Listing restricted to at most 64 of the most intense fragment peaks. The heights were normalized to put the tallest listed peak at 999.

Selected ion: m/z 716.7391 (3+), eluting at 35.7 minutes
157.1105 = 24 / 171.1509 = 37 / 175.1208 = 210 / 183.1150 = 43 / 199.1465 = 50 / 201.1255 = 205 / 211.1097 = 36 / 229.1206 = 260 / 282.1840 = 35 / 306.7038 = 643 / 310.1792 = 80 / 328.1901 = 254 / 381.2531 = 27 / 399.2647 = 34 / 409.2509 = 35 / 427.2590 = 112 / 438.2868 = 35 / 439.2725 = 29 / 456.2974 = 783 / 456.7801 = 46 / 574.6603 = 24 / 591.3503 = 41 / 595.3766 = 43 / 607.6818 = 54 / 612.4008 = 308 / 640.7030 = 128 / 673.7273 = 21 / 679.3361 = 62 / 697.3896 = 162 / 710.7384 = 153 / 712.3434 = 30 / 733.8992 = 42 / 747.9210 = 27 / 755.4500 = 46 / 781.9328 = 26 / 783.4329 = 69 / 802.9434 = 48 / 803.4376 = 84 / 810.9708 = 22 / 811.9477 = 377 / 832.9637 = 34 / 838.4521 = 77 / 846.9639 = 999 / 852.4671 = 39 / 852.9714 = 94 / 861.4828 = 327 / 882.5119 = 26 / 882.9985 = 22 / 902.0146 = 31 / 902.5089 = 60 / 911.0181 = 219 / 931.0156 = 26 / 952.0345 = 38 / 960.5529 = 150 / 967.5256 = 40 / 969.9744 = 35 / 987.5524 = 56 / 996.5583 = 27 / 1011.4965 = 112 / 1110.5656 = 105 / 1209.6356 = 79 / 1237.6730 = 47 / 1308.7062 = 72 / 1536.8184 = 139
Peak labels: y(1)-H2O 157.1105, internal-VV-CO 171.1509, y(1) 175.1208, internal-VV 199.1465, a(2) 201.1255, b(2)-H2O 211.1097, b(2) 229.1206, internal-PAL 282.1840, y(5)²⁺ 306.7038, b(3)-H2O 310.1792, b(3) 328.1901, a(4) 399.2647, b(4)-H2O 409.2509, b(4) 427.2590, internal-PALR 438.2868, y(5)-NH3 595.3766, y(17)³⁺ 607.6818, y(5) 612.4008, y(18)³⁺ 640.7030, y(19)³⁺ 673.7273, y(12)²⁺ 697.3896, prec-H2O³⁺ 710.7384, y(13)²⁺ 747.9210, y(14)²⁺ 783.4329, y(15)-H2O²⁺ 802.9434, y(15)-NH3²⁺ 803.4376, y(15)²⁺ 811.9477, y(16)-NH3²⁺ 852.9714, y(16)²⁺ 861.4828, y(17)-H2O²⁺ 902.0146, y(17)-NH3²⁺ 902.5089, y(17)²⁺ 911.0181, y(18)-NH3²⁺ 952.0345, y(18)²⁺ 960.5529, b(19)²⁺ 987.5524, b(12) 1237.6730, b(13) 1308.7062, b(15) 1536.8184
Peptide: EVVVVGATNRPDALDPALRR
P(correct): 99%
Formula: C92H158N30O29
Theoretical neutral mass: 2147.1811 Da
Matched intensity: 63%
Cleavages seen: 12 of 19
Protein: ATPase family gene 2 protein homolog B (AFG2B, Q9BVQ7)
Organism: Homo sapiens
Observed mass: 2147.195 Da

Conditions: Organism: Homo sapiens. Protein digestion was performed with trypsin. Fragmentation was carried out by HCD.